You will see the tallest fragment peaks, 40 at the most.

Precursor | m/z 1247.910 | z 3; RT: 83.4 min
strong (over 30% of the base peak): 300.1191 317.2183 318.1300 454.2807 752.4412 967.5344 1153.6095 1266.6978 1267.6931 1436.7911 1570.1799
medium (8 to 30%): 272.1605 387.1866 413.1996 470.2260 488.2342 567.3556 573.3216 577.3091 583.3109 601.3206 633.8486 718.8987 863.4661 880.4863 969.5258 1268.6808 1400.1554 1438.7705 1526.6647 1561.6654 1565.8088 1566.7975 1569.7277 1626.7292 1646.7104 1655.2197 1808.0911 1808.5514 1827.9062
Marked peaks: 317.2183 -> y3 +GLK | 454.2807 -> y4 +H | 567.3556 -> y5 +L | 752.4412 -> y7 +GQ | 880.4863 -> y8 +Q | 967.5344 -> y9 +S | 1153.6095 -> y10 +W | 577.3091 -> y10^2 | 1266.6978 -> y11 +L | 633.8486 -> y11^2 | 1436.7911 -> y13 +GL | 718.8987 -> y13^2 | 318.1300 -> b3 +TDT | 488.2342 -> b5 +LG | 601.3206 -> b6 +L | 863.4661 -> y8-NH3 | 300.1191 -> b3-H2O | 413.1996 -> b4-H2O | 470.2260 -> b5-H2O | 583.3109 -> b6-H2O | 573.3216 -> a6 | 272.1605 -> internal TLG | 387.1866 -> internal DTLG | 1267.6931 -> y11+i
Shortlist: {"TDTLGLSCGVGSGNCSNSSSSNFEGLLWSQGQLHGLK via the M+1 peak": "20%", "TDTLGLSCGVGSGNCSNSSSSN(deam)FEGLLWSQGQLHGLK": "20%", "TDTLGLSCGVGSGN(deam)CSNSSSSNFEGLLWSQGQLHGLK": "20%", "TDTLGLSCGVGSGNCSN(deam)SSSSNFEGLLWSQGQLHGLK": "20%", "another sequence or form": "20%"}
Protein: Ribosomal biogenesis protein LAS1L (LAS1L, Q9Y4W2)
Neutral mass: 3740.708 Da (M+1 peak)

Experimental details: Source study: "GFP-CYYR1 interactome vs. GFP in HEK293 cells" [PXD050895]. Sample source (organism): Homo sapiens. Recorded for this sample: strain: HEK293; material: cell lysate; extract: GFP-Trap affinity pull-down. The digest was prepared with trypsin. For these measurements the instrument was Q Exactive HF-X and fragmentation was done by HCD.